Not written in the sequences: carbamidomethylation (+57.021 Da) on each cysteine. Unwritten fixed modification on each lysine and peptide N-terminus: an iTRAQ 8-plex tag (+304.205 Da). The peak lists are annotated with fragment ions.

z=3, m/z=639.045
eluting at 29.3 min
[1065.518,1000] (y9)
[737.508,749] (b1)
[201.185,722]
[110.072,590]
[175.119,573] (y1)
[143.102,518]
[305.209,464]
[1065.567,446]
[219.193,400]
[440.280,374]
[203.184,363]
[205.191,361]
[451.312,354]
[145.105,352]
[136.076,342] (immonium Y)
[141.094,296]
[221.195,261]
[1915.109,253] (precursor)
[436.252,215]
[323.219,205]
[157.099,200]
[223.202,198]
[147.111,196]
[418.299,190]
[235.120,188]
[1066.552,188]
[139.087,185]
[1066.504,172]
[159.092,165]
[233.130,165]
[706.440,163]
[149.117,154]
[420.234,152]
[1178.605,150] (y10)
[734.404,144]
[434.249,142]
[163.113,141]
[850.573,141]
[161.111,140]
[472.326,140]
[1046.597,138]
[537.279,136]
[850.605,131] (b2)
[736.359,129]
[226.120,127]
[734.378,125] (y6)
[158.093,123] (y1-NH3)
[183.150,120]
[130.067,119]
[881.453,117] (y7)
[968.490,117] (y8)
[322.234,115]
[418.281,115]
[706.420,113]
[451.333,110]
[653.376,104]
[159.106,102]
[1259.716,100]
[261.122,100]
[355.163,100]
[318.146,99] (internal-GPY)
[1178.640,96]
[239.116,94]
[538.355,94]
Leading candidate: KLPSFGPYLER
How sure: 99%
Not ruled out: none in contention
PTMs: only the fixed ones
Molecular formula: C76[13C]14H143N21[15N]2O22
Calculated monoisotopic mass: 1914.1188 Da
Explained intensity: 25%
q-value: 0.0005
Protein match: Dihydropyrimidine dehydrogenase [NADP(+)] (DPYD, A0ABI7YEE6)
Neutral mass: 1914.113 Da

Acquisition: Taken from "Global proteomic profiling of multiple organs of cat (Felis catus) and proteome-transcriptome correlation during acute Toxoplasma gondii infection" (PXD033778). The sample material stems from Felis catus. Sample details: time: 7 days post-infection. Proteolysis: trypsin. Data acquired on TripleTOF 5600.